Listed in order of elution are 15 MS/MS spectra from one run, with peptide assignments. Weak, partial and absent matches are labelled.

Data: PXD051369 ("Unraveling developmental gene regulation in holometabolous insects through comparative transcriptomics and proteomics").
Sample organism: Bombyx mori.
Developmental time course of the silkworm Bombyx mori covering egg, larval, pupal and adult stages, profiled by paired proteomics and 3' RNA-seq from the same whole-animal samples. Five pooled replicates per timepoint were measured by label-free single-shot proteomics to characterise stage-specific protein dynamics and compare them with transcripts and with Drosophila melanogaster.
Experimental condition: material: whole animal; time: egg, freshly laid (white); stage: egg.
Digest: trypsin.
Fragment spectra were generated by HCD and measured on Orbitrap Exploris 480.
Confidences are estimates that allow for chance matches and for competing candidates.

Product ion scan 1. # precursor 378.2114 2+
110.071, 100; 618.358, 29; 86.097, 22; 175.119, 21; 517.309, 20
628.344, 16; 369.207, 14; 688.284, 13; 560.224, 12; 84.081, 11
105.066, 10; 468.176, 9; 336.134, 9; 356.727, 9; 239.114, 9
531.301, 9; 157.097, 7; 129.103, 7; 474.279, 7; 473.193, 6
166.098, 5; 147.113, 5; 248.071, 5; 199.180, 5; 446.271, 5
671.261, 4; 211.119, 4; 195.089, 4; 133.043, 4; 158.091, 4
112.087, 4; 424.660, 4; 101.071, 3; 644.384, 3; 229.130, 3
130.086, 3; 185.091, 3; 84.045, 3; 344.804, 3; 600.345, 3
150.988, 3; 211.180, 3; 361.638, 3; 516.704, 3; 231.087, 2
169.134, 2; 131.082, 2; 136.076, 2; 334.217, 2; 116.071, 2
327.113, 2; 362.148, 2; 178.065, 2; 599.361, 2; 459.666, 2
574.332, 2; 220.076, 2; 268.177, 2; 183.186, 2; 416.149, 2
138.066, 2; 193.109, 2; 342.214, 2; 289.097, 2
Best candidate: HTASLAR (confidence 70%)
Neutral mass: 754.408 Da
Assignments:
mz,ion
175.12,y1
446.27,y4
517.31,y5
618.36,y6
239.11,b2
158.09,y1-NH3
229.13,y2-NH3
342.21,y3-NH3
600.35,y6-H2O
211.12,a2
369.21,precursor-H2O^2
86.10,immonium L/I
110.07,immonium H
112.09,immonium R-NH3

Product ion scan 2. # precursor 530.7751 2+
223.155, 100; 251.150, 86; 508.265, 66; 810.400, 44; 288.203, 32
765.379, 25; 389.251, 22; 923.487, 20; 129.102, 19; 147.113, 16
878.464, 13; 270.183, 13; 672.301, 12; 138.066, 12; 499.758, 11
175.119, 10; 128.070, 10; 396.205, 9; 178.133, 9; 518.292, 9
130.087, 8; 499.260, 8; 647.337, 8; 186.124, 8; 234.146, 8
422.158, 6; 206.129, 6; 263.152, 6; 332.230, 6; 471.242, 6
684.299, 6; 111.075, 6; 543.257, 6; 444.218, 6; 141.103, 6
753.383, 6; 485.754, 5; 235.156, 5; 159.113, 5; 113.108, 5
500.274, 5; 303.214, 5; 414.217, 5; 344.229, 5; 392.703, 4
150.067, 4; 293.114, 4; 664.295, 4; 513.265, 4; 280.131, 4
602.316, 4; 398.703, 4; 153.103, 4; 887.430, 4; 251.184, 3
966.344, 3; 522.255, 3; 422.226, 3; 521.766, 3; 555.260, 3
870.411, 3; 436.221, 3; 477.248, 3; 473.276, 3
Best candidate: QREEEKNK (confidence 50%)
Neutral mass: 1059.536 Da
Assignments:
mz,ion
147.11,y1
389.25,y3
518.29,y4
647.34,y5
414.22,b3
543.26,b4
672.30,b5
129.10,y1-H2O
130.09,y1-NH3
500.27,y4-H2O
396.21,b3-H2O
521.77,precursor-H2O^2
522.26,precursor-NH3^2

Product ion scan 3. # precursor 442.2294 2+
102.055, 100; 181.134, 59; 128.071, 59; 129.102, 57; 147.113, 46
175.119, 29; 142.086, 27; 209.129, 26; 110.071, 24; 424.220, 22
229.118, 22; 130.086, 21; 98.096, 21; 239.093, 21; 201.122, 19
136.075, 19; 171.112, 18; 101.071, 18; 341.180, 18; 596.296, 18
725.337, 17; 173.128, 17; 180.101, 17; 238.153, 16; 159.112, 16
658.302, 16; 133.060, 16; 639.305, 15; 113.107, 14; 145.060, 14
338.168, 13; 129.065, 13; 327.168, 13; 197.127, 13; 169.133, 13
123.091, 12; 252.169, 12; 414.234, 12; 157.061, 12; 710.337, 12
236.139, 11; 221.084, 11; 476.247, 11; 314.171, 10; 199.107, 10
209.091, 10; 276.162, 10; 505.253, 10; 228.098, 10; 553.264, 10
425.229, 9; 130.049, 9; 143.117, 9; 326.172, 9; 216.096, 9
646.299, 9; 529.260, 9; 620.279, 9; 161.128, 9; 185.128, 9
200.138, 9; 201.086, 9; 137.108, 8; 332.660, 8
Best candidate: unidentified
Neutral mass: 882.444 Da

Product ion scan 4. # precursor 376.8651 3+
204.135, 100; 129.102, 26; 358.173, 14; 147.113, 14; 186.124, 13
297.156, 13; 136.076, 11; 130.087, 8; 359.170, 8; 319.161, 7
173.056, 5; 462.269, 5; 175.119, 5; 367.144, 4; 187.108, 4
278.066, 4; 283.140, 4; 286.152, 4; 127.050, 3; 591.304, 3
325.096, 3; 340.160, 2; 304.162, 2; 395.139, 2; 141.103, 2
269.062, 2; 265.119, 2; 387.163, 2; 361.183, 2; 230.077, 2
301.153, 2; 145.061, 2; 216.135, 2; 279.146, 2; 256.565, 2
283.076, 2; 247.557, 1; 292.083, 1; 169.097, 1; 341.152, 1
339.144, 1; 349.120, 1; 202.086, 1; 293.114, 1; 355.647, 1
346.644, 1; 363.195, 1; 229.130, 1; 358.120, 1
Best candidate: unassigned
Neutral mass: 1127.573 Da

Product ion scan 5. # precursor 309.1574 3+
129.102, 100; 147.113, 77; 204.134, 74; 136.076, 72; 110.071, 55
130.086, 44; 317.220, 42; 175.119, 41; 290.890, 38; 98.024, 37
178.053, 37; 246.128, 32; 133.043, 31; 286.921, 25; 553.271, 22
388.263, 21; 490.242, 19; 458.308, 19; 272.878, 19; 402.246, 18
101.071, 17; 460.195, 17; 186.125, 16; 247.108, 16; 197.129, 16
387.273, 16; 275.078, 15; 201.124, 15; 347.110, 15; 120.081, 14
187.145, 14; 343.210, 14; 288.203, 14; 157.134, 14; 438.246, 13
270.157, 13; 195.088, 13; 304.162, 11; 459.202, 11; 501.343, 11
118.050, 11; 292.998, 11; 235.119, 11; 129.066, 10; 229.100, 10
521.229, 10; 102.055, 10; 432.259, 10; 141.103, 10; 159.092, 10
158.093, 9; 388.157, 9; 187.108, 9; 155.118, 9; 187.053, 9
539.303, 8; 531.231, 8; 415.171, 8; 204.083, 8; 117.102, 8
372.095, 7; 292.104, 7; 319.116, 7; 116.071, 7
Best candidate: unidentified
Neutral mass: 924.450 Da

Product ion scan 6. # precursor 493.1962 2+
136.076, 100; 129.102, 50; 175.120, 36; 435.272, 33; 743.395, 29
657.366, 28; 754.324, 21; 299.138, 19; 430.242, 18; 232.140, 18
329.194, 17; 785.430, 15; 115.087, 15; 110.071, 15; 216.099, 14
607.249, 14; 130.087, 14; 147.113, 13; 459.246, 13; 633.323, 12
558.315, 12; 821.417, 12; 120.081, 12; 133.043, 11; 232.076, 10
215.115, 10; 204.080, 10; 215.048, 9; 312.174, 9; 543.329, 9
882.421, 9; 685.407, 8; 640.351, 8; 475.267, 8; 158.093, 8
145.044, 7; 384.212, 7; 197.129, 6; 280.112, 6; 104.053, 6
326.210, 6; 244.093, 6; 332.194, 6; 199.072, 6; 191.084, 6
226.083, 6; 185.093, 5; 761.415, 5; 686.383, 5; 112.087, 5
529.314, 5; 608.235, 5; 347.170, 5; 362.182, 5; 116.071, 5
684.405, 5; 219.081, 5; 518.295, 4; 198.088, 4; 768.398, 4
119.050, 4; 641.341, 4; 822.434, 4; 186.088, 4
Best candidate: AC[+57.0215]FDC[+57.0215]NAK (confidence 70%)
Neutral mass: 984.378 Da
Assignments:
mz,ion
147.11,y1
332.19,y3
607.25,y5
754.32,y6
232.08,b2
129.10,y1-H2O
130.09,y1-NH3
204.08,a2
120.08,immonium F
133.04,immonium C(cam)

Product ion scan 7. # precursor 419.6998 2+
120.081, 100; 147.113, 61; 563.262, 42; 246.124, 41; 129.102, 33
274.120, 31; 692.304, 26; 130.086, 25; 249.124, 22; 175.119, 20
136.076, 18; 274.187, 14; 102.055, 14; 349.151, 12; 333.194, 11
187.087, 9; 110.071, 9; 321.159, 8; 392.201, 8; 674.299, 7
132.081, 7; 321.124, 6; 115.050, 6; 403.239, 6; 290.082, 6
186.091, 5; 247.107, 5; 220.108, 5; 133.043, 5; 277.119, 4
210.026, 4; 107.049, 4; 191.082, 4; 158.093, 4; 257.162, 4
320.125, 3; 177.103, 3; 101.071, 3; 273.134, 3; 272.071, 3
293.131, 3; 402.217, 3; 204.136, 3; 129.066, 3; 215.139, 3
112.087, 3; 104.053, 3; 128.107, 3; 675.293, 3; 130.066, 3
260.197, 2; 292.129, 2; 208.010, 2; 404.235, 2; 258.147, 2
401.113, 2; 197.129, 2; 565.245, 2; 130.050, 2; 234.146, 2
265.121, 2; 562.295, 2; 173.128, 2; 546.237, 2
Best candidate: not identified
Neutral mass: 837.385 Da

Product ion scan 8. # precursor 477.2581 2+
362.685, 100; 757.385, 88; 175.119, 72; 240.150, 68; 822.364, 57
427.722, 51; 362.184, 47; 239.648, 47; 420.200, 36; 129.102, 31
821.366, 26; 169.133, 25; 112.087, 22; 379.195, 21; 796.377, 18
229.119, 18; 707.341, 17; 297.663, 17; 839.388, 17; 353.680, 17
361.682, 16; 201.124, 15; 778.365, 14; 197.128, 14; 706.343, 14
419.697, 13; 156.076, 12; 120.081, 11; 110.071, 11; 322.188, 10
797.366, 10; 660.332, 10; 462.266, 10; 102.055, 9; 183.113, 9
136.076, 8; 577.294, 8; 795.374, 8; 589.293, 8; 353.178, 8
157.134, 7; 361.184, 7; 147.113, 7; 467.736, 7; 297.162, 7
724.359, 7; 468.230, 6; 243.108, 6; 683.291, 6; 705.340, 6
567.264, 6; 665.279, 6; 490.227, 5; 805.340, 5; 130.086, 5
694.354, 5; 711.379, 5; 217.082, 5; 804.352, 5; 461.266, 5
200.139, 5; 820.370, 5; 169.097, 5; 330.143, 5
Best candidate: VPPAVEGER (confidence 95%)
From protein: Heat shock protein hsp 19.9 (Hsp19.9, Q5R1P7); Neutral mass: 952.502 Da
Assignments:
mz,ion
175.12,y1
361.18,y3
490.23,y4
589.29,y5
660.33,y6
757.39,y7
379.20,y7^2
427.72,y8^2
197.13,b2
169.13,a2
102.06,immonium E
112.09,immonium R-NH3

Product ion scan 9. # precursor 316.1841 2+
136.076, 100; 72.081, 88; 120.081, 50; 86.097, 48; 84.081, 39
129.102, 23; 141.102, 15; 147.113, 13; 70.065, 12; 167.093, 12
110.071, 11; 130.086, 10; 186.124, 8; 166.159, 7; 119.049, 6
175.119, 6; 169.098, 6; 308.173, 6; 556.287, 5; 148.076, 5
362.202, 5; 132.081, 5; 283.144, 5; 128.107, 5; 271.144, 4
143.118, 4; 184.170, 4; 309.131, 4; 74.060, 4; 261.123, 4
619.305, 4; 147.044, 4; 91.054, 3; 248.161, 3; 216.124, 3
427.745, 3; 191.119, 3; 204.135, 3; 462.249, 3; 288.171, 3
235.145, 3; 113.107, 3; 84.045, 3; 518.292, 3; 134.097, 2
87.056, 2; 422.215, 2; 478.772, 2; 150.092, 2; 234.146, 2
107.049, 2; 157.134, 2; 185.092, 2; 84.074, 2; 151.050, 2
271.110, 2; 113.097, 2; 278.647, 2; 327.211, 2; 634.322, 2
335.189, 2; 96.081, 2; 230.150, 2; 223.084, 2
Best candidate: no confident match
Neutral mass: 630.354 Da

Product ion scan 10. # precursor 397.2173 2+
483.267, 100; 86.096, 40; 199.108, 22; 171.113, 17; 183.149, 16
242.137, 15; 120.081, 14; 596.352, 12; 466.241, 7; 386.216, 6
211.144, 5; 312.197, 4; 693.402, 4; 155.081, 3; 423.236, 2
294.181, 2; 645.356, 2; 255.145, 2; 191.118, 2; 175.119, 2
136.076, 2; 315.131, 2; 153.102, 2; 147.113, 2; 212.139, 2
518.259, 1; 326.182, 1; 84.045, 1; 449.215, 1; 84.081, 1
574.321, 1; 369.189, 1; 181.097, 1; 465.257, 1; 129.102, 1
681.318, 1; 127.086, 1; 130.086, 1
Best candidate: unassigned
Neutral mass: 792.420 Da

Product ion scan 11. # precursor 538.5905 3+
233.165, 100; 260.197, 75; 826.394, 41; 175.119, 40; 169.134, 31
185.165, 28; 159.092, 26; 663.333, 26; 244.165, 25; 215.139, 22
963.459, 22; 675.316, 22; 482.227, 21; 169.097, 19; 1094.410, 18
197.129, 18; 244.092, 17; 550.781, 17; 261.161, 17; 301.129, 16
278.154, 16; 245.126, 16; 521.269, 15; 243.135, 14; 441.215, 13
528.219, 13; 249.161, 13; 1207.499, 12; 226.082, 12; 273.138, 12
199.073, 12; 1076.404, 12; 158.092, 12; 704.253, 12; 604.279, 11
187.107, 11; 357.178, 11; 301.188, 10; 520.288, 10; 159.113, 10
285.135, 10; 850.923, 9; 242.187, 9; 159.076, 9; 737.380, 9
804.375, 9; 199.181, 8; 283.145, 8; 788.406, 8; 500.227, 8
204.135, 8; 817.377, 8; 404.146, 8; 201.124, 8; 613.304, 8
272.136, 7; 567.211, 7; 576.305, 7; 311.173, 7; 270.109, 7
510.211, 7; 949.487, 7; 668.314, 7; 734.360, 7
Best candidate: FLENFHYSNSDIK (confidence 90%)
Neutral mass: 1612.750 Da
Assignments:
mz,ion
260.20,y2
576.31,y5
663.33,y6
826.39,y7
963.46,y8
482.23,y8^2
261.16,b2
242.19,y2-H2O
604.28,y10-NH3^2
668.31,y11-H2O^2
233.17,a2
357.18,internal LEN
404.15,internal SNSD
528.22,internal ENFH

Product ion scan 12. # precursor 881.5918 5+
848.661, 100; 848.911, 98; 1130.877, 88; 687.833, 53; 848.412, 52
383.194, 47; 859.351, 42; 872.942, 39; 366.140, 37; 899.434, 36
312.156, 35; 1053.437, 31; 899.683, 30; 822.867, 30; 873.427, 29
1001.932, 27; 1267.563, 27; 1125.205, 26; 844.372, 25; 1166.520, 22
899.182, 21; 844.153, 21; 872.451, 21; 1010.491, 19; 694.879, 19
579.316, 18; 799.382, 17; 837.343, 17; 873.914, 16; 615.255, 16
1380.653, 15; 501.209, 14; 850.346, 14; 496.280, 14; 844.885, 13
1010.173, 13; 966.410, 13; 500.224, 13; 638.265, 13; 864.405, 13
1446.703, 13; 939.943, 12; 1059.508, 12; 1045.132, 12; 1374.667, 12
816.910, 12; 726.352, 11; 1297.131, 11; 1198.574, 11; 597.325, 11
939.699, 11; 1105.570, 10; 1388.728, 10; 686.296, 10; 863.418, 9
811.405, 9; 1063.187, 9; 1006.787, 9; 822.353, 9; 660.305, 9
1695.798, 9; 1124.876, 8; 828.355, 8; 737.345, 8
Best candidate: unknown
Neutral mass: 4402.923 Da

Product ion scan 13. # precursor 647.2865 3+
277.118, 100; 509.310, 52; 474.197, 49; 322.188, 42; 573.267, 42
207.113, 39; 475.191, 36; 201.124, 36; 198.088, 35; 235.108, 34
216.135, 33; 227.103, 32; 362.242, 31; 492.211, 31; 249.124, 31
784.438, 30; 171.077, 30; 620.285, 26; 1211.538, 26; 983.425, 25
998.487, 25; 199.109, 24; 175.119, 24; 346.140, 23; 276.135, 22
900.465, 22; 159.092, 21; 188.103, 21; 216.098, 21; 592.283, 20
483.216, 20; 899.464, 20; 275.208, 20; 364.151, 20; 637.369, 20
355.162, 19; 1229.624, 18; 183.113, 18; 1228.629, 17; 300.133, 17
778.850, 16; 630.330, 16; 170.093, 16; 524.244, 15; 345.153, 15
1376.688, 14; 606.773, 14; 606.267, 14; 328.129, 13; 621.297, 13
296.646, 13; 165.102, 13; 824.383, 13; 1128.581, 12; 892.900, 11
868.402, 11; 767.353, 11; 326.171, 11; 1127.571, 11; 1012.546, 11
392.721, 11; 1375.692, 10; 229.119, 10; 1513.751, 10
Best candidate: unknown
Neutral mass: 1938.838 Da
Some peaks fit a peptide that may have been co-isolated: QSFEVPEQQHFTDLDFQFSKK, charge 4, m/z 647.06; its peaks: b2 216.10, y2 275.21, y3 362.24, b4 492.21, y4 509.31, y5 637.37, y6 784.44, y7 899.46, y8 1012.55, y9 1127.57, y10 1228.63, y11 1375.69

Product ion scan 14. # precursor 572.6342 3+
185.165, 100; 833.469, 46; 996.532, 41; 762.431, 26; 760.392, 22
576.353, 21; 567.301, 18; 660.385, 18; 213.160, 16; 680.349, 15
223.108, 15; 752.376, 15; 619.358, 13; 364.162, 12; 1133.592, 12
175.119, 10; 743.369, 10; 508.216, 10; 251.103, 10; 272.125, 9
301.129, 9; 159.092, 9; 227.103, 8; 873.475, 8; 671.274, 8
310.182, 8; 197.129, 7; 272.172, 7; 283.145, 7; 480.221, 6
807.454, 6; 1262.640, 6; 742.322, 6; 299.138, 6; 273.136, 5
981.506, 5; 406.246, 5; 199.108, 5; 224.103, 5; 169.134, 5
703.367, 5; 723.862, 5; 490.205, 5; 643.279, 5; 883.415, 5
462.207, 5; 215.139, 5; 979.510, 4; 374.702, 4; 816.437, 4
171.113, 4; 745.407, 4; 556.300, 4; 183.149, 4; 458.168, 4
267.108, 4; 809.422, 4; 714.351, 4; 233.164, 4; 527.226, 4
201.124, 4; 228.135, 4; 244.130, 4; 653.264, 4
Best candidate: no reliable match
Neutral mass: 1714.881 Da

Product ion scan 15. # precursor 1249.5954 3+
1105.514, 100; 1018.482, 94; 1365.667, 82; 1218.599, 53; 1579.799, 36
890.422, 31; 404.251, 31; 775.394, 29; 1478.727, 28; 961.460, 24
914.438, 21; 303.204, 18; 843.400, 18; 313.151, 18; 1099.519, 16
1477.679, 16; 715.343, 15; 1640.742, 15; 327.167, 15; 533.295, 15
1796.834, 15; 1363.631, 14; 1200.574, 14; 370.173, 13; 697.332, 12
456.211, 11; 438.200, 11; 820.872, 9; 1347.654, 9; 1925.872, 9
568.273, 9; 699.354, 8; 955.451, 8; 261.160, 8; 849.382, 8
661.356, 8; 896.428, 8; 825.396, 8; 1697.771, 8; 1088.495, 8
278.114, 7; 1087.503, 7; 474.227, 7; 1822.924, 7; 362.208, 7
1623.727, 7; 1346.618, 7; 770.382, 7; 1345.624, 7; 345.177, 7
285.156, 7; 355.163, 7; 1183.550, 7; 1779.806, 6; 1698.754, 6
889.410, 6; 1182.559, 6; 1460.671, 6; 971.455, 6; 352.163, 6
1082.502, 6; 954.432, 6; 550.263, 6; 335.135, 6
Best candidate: not identified
Neutral mass: 3745.764 Da
Some peaks fit a peptide that may have been co-isolated: GSPAGPTFQAGQTYNYGVEGSVTIFLSGADNQETGVK, charge 3, m/z 1249.93; its peaks: y3 303.20, b4 313.15, b5 370.17, y4 404.25, y5 533.30, b7 568.27, y6 661.36, b8 715.34, y7 775.39, b9 843.40, y8 890.42, b10 914.44, y9 961.46, b11 971.46, y10 1018.48, b12 1099.52, y11 1105.51, y12 1218.60, b14 1363.63, y13 1365.67, b15 1477.68, y15 1579.80, b16 1640.74, b18 1796.83, y18 1822.92, b19 1925.87